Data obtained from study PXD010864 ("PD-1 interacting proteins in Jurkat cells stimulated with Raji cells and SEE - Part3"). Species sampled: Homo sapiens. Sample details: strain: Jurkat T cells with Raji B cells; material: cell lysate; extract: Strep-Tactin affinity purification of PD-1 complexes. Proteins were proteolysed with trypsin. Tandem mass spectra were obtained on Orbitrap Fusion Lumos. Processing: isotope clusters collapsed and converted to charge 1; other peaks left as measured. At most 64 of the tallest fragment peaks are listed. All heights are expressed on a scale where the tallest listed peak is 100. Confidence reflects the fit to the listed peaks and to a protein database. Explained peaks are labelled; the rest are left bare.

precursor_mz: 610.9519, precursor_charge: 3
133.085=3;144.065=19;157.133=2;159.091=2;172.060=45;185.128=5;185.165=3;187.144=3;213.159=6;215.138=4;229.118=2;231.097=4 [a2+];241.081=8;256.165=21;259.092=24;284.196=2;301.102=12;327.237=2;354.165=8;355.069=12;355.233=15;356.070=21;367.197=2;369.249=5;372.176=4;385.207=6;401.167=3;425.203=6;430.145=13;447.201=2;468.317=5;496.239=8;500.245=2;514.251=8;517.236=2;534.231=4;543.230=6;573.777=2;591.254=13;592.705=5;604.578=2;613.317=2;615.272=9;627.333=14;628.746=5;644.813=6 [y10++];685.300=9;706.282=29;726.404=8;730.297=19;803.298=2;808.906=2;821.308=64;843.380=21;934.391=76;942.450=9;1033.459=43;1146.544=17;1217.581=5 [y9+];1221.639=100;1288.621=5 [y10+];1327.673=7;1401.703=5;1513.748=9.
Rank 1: EERQAYLTNEYMQR
Confidence in the match: 90%
Other candidates: none
PTMs: none
Molecular formula: C77H119N23O27S
Source protein: Polyadenylate-binding protein 3 (PABPC3, Q9H361)
Position in protein: 372-385
Organism: Homo sapiens